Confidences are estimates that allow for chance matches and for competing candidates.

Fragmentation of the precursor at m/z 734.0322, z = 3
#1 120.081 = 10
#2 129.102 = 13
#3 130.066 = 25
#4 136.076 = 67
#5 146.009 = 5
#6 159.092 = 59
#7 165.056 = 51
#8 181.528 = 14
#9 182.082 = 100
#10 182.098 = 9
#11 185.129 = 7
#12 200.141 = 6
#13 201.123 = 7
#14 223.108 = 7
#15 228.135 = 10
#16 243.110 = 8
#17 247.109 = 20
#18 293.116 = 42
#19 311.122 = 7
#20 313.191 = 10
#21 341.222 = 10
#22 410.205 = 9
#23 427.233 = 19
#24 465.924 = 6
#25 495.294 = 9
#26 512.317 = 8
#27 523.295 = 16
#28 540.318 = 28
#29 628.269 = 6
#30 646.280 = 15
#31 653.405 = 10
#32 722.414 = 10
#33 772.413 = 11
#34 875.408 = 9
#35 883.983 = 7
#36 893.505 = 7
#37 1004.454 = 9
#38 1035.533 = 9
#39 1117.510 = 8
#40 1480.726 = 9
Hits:
1. LAQNILSYLDLKSDEWEY, 90%
Modified residues: none; Formula: C101H150N22O33; Theoretical neutral mass: 2199.0736 Da; Precursor error: +0.5 ppm; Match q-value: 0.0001; Source protein: BAG family molecular chaperone regulator 5 (BAG5, Q9UL15); Taxon: Homo sapiens; Neutral mass: 2199.075 Da
Peaks accounted for:
136.076,Y immonium
159.092,W immonium
182.082,y1
185.129,b2
200.141,internal NI-CO
201.123,internal LS
228.135,internal NI
243.110,internal QN
293.116,y2-H2O
311.122,y2
313.191,b3
341.222,internal NIL
410.205,b4-NH3
427.233,b4
523.295,b5-NH3
540.318,b5
653.405,b6
722.414,b7-H2O

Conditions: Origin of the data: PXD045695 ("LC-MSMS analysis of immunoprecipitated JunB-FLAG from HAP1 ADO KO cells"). Organism: Homo sapiens. Conditions of this sample: strain: HAP1; material: cells; genotype: ADO knockout, transfected with JUNB-FLAG plasmid; health: chronic myelogenous leukemia derived cell line; treatment: non-targeting control siRNA; dose: 25 nM siRNA; medium: IMDM; extract: JUNB-FLAG immunoprecipitation (Flag-Trap), Arg-C digest. The fragmentation method was HCD, and the measurements were made on Orbitrap Eclipse.